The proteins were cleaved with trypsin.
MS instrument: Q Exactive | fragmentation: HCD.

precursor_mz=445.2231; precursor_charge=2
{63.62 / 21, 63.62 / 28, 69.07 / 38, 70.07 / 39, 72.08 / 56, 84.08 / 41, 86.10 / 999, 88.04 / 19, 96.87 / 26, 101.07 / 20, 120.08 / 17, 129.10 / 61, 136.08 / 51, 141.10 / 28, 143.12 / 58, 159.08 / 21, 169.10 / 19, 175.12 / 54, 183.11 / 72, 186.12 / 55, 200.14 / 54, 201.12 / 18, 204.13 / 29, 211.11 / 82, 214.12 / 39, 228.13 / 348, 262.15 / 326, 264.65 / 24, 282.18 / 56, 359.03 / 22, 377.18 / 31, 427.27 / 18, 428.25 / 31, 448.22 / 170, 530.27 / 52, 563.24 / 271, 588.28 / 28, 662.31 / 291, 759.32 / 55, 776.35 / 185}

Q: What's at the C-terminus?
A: Arginine (R).

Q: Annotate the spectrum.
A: y1 = 175.12, y2 = 262.15, y3 = 377.18, y4 = 448.22, y5 = 563.24, y6 = 662.31, y7 = 776.35, b2 = 228.13, y7-NH3 = 759.32, b2-NH3 = 211.11, a2 = 200.14, int(NV-CO) = 186.12, int(NV) = 214.12, Imm-V = 72.08, Imm-L/I = 86.10, Imm-D = 88.04

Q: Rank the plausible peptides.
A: INVDADSR
Estimated confidence: 99%

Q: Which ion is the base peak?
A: The ion Imm-L/I accounts for m/z 86.10: the immonium ion of leucine or isoleucine.

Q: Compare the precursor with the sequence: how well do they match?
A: Computed m/z 445.2223, giving +1.7 ppm error.

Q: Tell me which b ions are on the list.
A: b2.